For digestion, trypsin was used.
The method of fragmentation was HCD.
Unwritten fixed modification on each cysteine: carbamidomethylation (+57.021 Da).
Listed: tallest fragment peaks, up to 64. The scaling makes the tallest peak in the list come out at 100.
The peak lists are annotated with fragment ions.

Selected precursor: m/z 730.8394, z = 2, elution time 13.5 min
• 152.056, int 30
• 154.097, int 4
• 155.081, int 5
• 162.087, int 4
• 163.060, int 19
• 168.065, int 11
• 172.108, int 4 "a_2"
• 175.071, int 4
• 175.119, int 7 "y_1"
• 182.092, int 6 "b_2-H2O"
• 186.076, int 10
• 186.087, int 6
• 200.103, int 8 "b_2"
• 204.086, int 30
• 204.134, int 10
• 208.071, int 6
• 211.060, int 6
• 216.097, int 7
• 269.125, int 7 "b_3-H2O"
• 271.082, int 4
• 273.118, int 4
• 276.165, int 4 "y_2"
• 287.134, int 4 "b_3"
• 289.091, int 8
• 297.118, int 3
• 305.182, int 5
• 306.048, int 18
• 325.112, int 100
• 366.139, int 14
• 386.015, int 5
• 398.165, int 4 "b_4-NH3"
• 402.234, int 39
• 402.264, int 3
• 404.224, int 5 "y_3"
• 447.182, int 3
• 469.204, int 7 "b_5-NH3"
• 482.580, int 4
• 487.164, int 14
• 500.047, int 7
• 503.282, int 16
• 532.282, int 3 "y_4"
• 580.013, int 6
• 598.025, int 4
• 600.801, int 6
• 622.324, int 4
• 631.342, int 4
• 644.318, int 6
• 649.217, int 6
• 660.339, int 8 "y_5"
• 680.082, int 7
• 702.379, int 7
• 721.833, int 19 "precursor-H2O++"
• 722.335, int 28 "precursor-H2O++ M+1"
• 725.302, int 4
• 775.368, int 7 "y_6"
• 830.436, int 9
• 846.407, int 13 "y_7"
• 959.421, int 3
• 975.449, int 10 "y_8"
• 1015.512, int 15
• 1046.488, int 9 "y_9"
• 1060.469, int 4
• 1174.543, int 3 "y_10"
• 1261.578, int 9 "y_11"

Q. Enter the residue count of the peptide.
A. The peptide has 13 residues.

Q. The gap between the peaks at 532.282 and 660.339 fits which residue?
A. The match is glutamine (Q): gap 128.057, residue mass 128.059.

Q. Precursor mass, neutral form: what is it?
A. Neutral mass = 2 × (m/z − 1.00728) = 1459.664 Da.

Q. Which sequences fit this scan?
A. QASQAEADQQQTR
Est. probability: 99%
Other candidates: none found

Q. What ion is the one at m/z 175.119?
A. The peak at m/z 175.119 is assigned to y_1, which represents the last residue (R), charge 1+.

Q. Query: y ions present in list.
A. y1, y2, y3, y4, y5, y6, y7, y8, y9, y10 and y11.

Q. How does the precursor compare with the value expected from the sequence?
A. Calculated m/z: 730.8399; error: -0.6 ppm.

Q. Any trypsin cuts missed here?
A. The peptide contains none.